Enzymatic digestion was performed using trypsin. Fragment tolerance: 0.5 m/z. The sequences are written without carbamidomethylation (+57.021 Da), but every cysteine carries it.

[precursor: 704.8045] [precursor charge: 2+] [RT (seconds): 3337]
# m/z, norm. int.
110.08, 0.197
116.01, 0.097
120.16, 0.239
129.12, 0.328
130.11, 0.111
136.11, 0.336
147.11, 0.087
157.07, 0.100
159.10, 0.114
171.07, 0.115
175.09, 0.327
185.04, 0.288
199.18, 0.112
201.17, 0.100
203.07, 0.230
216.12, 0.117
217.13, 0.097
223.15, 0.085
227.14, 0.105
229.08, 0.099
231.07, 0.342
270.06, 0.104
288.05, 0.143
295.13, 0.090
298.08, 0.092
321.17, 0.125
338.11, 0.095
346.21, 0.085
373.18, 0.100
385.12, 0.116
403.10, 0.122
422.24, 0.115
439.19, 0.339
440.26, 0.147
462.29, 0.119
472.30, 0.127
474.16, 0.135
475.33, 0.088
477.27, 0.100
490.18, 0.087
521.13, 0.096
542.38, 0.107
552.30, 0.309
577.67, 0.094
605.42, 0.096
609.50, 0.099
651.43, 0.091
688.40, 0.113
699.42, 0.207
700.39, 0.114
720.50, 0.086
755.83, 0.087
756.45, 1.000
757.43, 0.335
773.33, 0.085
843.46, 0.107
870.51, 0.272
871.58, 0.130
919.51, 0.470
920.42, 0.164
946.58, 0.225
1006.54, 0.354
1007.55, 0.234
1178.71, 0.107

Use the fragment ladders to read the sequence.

The neutral mass calculated from the precursor m/z 704.8045 and charge 2+ is 1407.594 Da.

y series | from C-terminus | start H2O + H+ (19.018):
y1 175.09: +156.07 = R
y2 338.11: +163.02 = Y
y3 439.19: +101.08 = T
y4 552.30: +113.11 = L/I
y5 699.42: +147.12 = F
y6 756.45: +57.03 = G
y7 919.51: +163.06 = Y
y8 1006.54: +87.03 = S
Gap from the last y ion to MH+: 402.06 = a stretch that the mass alone does not identify

b series from the N-terminal end, starting value H+ (1.007):
b2 231.07: +230.06 = possibly D + D, or E + T, or M + V
b3 288.05: +56.98 = G
b4 403.10: +115.05 = D
b5 490.18: +87.08 = S

The steps fix [gap 230.06]GDSYGFLTYR, where a mass stands for residues that they leave open. L is written for L/I.

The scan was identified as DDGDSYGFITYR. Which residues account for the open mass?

Gap 230.06 -> DD (230.054)
The whole peptide comes to 1407.594 Da, against 1407.594 measured.

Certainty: 99%
Ion assignments:
m/z 756.45: y6
m/z 919.51: y7
m/z 1006.54: y8
m/z 231.07: b2
m/z 439.19: y3
m/z 136.11: Y immonium
m/z 757.43: y6 M+1
m/z 175.09: y1
m/z 552.30: y4
m/z 120.16: F immonium
m/z 1007.55: y8 M+1
m/z 203.07: a2
m/z 699.42: y5
m/z 920.42: y7 M+1
m/z 288.05: b3
m/z 321.17: y2-NH3
m/z 403.10: b4
m/z 385.12: b4-H2O
m/z 422.24: y3-NH3
m/z 700.39: y5 M+1
m/z 270.06: b3-H2O
m/z 157.07: y1-H2O
m/z 338.11: y2
m/z 490.18: b5